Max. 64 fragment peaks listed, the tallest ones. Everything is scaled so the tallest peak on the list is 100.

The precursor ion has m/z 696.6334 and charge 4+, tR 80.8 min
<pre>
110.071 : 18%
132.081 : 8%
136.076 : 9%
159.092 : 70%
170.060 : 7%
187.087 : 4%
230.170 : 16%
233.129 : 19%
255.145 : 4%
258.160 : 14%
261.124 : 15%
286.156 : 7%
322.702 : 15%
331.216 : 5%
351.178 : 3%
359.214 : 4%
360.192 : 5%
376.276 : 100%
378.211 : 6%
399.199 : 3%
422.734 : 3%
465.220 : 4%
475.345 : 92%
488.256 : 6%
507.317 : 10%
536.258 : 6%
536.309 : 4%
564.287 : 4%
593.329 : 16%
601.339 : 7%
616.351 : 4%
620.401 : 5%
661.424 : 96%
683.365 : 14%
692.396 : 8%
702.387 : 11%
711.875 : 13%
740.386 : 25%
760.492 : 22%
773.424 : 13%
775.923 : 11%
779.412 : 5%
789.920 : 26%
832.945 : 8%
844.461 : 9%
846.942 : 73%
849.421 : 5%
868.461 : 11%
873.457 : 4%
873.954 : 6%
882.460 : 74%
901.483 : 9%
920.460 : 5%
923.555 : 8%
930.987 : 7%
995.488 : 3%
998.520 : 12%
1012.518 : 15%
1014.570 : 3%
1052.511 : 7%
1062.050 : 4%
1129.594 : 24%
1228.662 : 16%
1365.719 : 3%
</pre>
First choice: (tmt)-EELTAAGLDVHGGVNAPYVWVK(tmt) [99%]
Mods: a TMT 6/10/11-plex tag on the N-terminus and a TMT 6/10/11-plex tag on K22 | Molecular formula: C122[13C]8H201N29[15N]2O36 | Error: -0.5 ppm | Explained intensity: 84% | Bonds covered: 21 of 21 | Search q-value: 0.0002 | Source protein: LL-diaminopimelate aminotransferase (dapL, Q31PY6) | Protein positions: 330-351
Peak annotations: 376.276 = y1+ +K(tmt) | 475.345 = y2+ +V | 661.424 = y3+ +W | 331.216 = y3++ | 760.492 = y4+ +V | 923.555 = y5+ +Y | 359.214 = b1+ +(tmt)-E | 488.256 = b2+ +E | 601.339 = b3+ +L | 702.387 = b4+ +T | 773.424 = b5+ +A | 844.461 = b6+ +A | 901.483 = b7+ +G | 1014.570 = b8+ +L | 1129.594 = b9+ +D | 1228.662 = b10+ +V | 1365.719 = b11+ +H | 683.365 = b11++ | 711.875 = b12++ +G | 740.386 = b13++ +G | 789.920 = b14++ +V | 846.942 = b15++ +N | 882.460 = b16++ +A | 930.987 = b17++ +P | 1012.518 = b18++ +Y | 1062.050 = b19++ +V | 322.702 = y3-NH3++ | 873.457 = b16-H2O++ | 873.954 = b16-NH3++ | 233.129 = int PY-CO | 258.160 = int VW-CO | 261.124 = int PY | 286.156 = int VW | 351.178 = int VHGG | 360.192 = int PYV | 110.071 = immonium H | 136.076 = immonium Y | 159.092 = immonium W | 230.170 = tag ion

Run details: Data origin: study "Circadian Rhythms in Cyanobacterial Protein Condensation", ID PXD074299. organism=Synechococcus elongatus PCC 7942 = FACHB-805. Experimental condition: strain: PCC 7942; time: dawn; extract: soluble supernatant fraction. The digest was prepared with trypsin. Instrument: Orbitrap Fusion Lumos; fragmentation: HCD.